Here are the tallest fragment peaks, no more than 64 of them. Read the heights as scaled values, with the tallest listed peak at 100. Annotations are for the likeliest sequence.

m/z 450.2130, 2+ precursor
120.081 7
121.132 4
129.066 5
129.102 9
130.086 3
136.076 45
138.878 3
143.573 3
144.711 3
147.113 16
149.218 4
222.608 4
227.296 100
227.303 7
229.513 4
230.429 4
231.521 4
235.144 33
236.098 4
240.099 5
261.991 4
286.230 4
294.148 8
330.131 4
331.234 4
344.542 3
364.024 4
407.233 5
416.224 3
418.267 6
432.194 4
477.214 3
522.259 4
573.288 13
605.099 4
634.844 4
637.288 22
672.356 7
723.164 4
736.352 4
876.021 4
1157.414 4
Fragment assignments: 129.10 (y1-H2O) | 130.09 (y1-NH3) | 136.08 (imm(Y)) | 147.11 (y1) | 235.14 (a2) | 294.15 (y2) | 330.13 (int. VDD) | 407.23 (y3) | 522.26 (y4) | 573.29 (y5-CH4SO) | 637.29 (y5) | 672.36 (y6-CH4SO) | 736.35 (y6)
Match: YVDDIM(ox)K [99%]
Modifications: oxidation on M6
Elemental formula: C39H62N8O14S
Protein match: ELMO domain-containing protein 2 (ELMOD2, Q8IZ81)
Precursor neutral mass: 898.411 Da

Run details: Taxonomy: Homo sapiens. The peptides come from proteins digested with trypsin. Measured on Orbitrap Exploris 480 (HCD).